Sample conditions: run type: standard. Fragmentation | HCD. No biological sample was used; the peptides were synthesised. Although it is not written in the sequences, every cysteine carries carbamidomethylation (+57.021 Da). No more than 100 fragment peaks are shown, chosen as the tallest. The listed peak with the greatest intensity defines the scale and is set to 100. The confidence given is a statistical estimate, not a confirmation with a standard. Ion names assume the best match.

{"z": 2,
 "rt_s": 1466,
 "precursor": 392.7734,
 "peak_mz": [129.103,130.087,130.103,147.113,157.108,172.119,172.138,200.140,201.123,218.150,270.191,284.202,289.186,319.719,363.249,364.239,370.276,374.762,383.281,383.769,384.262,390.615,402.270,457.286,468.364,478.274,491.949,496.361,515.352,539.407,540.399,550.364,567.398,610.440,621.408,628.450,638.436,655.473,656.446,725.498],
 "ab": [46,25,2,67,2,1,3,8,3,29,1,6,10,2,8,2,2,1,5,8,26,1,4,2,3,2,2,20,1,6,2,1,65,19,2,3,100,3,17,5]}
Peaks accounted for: y1 +K (147.113), y2 +A (218.150), y3 +A (289.186), y4 +L (402.270), y5 +L (515.352), b2 +RL (270.191), b3 +L (383.281), b4 +L (496.361), b5 +A (567.398), b5^2 (284.202), b6 +A (638.436), b6^2 (319.719), y1-18 (129.103), y1-17 (130.087), y2-18 (200.140), y2-17 (201.123), b5-17 (550.364), b6-17 (621.408), a4 (468.364), a5 (539.407), a6 (610.440), parent-18^2 (383.769), parent-17^2 (384.262)
Top hit: RLLLAAK
Estimated probability: 99%
Calculated mass: 783.5331 Da
Precursor mass error: -1.0 ppm
Bond coverage: 5 of 6